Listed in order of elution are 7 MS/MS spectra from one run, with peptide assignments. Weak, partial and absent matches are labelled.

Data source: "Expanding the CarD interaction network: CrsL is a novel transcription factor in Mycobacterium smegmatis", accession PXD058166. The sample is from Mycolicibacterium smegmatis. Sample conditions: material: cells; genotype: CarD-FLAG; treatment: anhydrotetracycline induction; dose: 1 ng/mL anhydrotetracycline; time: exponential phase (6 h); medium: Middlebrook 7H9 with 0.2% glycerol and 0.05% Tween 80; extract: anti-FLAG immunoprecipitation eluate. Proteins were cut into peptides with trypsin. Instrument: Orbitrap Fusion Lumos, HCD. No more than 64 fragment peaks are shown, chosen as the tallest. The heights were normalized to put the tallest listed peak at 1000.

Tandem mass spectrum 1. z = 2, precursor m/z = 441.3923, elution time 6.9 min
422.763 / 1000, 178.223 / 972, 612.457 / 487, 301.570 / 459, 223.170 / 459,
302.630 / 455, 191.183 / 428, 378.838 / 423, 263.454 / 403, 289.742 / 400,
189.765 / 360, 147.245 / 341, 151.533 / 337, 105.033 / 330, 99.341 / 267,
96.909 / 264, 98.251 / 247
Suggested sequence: none found

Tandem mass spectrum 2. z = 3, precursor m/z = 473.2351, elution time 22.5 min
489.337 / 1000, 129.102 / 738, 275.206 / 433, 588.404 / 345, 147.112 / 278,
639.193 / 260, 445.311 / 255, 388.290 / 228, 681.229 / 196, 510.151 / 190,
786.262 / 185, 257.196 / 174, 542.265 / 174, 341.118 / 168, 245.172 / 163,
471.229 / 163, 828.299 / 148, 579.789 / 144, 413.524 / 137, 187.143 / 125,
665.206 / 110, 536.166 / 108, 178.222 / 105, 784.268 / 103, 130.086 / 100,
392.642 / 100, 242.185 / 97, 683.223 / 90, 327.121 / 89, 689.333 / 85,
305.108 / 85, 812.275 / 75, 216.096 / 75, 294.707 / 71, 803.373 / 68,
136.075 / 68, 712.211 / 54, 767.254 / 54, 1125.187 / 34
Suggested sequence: unassigned

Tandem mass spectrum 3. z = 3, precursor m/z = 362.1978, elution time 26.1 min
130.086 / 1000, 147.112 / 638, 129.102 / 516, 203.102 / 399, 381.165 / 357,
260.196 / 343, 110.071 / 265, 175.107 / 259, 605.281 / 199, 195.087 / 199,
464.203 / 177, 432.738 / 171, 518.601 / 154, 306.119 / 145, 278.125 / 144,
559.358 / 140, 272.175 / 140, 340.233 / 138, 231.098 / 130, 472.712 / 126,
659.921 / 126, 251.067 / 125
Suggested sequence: TTEGHWLLK
Assignment confidence: highly likely
Alternatives: none close
Taxon: Mycolicibacterium smegmatis; Order taken from the database: E3-H5, W6-L7
Marked peaks: 110.07 Imm-H; 129.10 y1-H2O; 130.09 y1-NH3; 147.11 y1; 175.11 a2; 195.09 internal-GH; 203.10 b2; 231.10 internal-TE; 260.20 y2; 381.17 internal-GHW; 432.74 y7-H2O 2+; 559.36 y4

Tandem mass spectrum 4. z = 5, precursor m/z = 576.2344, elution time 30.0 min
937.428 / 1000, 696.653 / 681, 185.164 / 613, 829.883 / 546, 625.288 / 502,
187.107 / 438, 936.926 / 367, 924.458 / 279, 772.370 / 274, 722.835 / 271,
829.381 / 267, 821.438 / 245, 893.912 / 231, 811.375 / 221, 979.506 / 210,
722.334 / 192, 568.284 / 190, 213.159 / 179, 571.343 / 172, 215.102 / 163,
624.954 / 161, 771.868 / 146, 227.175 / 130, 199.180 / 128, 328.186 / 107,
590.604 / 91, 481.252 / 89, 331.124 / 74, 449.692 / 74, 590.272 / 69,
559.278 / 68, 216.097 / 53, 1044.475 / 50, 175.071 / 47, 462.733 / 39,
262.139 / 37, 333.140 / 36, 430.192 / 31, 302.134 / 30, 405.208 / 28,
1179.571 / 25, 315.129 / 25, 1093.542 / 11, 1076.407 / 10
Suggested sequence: no peptide assigned

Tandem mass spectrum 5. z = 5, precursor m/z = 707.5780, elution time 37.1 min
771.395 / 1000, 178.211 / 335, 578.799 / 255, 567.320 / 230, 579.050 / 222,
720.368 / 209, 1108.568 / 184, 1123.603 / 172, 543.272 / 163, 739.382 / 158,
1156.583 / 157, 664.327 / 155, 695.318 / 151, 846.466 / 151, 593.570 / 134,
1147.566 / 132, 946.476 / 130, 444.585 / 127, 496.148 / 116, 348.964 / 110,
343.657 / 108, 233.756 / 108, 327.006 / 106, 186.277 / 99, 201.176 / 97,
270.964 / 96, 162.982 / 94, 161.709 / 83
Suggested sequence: KQGPGVVTAGDIVPPAGVTVHNPDMHIATLNDKGK
Assignment confidence: about even
Alternatives: none close
Marked peaks: 567.32 b6; 720.37 y13 2+; 771.40 y22 3+; 846.47 y8; 1123.60 b12; 1147.57 y22-H2O 2+; 1156.58 y22 2+

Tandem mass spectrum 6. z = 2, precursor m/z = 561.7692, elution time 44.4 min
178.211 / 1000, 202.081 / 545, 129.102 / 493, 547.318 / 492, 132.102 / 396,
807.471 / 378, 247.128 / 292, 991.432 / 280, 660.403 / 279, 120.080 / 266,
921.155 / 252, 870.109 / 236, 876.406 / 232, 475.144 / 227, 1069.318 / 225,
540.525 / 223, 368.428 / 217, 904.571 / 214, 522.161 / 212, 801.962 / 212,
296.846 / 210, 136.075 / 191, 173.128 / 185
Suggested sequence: no confident match

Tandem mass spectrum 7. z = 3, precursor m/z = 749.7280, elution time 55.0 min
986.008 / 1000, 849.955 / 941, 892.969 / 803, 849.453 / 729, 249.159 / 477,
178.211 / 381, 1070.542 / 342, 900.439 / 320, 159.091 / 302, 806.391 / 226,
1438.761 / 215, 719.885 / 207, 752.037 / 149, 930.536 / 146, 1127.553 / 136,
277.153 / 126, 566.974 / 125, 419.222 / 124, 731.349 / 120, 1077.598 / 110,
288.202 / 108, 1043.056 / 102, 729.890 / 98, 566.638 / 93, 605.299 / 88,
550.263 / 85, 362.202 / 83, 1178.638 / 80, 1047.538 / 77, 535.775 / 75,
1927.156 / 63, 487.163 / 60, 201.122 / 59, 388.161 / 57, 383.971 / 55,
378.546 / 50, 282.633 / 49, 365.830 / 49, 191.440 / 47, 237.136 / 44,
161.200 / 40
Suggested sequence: no confident match